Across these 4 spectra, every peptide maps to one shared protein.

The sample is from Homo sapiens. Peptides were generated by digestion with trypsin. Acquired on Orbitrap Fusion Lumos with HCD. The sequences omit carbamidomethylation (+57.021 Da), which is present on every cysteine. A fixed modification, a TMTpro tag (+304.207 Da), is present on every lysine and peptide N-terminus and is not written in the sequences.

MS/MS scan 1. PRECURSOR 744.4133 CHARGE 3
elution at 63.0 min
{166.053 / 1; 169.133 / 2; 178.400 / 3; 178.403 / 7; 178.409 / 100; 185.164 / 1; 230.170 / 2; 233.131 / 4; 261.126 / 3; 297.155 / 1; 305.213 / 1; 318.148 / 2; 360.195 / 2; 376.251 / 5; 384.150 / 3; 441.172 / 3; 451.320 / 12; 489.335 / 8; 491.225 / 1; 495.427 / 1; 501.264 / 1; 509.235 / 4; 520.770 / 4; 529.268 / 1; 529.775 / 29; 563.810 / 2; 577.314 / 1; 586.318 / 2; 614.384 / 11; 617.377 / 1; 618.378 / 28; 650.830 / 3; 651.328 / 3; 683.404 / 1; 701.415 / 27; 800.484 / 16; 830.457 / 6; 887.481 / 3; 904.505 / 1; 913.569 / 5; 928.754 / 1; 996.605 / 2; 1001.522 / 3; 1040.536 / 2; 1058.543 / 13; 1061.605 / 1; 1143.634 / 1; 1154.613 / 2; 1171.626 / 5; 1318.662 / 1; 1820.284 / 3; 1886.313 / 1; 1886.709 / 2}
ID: AIEPDGNGLM[Oxidation]IVSYK, 0.99
Ions assigned: 233.13 (int LM[Oxidation]-28), 261.13 (int LM[Oxidation]), 305.21 (intact tag), 318.15 (int GLM[Oxidation]), 360.20 (int M[Oxidation]IV), 376.25 (b1), 384.15 (int PDGN), 441.17 (int PDGNG), 451.32 (y1), 489.34 (b2), 614.38 (y2), 618.38 (b3), 683.40 (y3-18), 701.42 (y3), 800.48 (y4), 830.46 (b5), 887.48 (b6), 913.57 (y5), 996.61 (y6-64), 1001.52 (b7), 1040.54 (b8-18), 1058.54 (b8), 1143.63 (a9), 1171.63 (b9), 1318.66 (b10)

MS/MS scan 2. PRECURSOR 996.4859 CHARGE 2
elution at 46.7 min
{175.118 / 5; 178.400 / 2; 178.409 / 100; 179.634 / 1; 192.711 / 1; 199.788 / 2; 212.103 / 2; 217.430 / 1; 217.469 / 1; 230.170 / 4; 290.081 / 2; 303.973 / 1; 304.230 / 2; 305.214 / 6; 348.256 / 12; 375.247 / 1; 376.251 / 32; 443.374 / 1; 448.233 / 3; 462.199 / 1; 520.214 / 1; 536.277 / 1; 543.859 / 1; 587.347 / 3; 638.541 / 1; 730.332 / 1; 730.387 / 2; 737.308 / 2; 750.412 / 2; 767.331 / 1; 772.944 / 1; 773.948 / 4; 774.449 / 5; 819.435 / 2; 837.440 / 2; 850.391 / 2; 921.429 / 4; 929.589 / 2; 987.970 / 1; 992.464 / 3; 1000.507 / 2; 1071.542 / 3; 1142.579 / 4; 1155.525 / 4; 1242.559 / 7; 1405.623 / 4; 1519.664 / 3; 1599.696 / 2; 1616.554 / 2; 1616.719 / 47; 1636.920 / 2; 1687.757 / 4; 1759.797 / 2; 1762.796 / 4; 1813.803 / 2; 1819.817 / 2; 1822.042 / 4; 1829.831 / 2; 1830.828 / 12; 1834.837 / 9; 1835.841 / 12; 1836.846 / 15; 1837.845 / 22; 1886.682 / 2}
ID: APNYSYAALCECLR, 0.99
Ions assigned: 175.12 (y1), 305.21 (intact tag), 348.26 (a1), 376.25 (b1), 448.23 (y3), 462.20 (int PNYS), 587.35 (b3), 737.31 (y5), 750.41 (b4), 819.44 (b5-18), 837.44 (b5), 850.39 (y6), 921.43 (y7), 987.97 (parent-17^2+), 992.46 (y8), 1000.51 (b6), 1071.54 (b7), 1142.58 (b8), 1155.53 (y9), 1242.56 (y10), 1405.62 (y11), 1519.66 (y12), 1599.70 (y13-17), 1616.72 (y13)

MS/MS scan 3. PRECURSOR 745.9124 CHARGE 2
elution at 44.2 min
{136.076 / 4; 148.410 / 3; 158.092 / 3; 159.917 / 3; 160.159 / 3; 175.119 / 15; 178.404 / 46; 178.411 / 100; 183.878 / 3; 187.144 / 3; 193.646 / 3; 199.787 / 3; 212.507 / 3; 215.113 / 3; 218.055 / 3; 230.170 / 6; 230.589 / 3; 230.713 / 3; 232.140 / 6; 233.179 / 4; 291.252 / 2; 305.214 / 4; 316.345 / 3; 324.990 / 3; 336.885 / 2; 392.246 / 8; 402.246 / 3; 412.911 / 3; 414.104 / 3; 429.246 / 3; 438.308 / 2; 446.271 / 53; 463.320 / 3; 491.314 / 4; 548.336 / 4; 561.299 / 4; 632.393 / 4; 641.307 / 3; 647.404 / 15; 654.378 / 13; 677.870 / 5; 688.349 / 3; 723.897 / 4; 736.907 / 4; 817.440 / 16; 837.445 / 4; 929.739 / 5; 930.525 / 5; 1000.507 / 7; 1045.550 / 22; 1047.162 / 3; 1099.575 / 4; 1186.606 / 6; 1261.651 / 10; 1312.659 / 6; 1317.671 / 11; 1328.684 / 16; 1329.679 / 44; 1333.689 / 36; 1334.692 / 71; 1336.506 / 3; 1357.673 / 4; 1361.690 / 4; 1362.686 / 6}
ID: SVYYIDTLGR, 0.99
Ions assigned: 136.08 (Imm-Y), 158.09 (y1-17), 175.12 (y1), 215.11 (y2-17), 232.14 (y2), 305.21 (intact tag), 392.25 (b1), 429.25 (y4-17), 446.27 (y4), 463.32 (a2), 491.31 (b2), 561.30 (y5), 654.38 (b3), 736.91 (parent-18^2+), 817.44 (b4), 837.45 (y7), 930.53 (b5), 1000.51 (y8), 1045.55 (b6), 1099.58 (y9)

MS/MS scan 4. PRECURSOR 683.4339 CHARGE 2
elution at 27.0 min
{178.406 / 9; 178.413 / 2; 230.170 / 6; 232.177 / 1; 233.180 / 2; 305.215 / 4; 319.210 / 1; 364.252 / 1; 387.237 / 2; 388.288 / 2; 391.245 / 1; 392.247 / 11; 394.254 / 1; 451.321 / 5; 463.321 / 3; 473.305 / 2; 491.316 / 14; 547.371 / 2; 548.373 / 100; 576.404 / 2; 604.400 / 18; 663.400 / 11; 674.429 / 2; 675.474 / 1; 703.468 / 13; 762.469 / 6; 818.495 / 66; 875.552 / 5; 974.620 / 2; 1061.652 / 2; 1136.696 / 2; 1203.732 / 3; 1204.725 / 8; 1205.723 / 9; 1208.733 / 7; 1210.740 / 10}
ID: SVIVDPK, 0.99
Ions assigned: 305.22 (intact tag), 364.25 (a1), 392.25 (b1), 451.32 (y1), 463.32 (a2), 473.31 (b2-18), 491.32 (b2), 548.37 (y2), 576.40 (a3), 604.40 (b3), 663.40 (y3), 674.43 (parent-18^2+), 675.47 (a4), 703.47 (b4), 762.47 (y4), 818.50 (b5), 875.55 (y5), 974.62 (y6)

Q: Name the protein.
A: NudC domain-containing protein 1 (NUDCD1, Q96RS6).

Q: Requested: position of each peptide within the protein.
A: SVYYIDTLGR (74-83), AIEPDGNGLMIVSYK (236-250), SVIVDPK (444-450), APNYSYAALCECLR (502-515).

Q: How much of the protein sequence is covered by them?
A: Out of 583 residues, 46; that is 8%.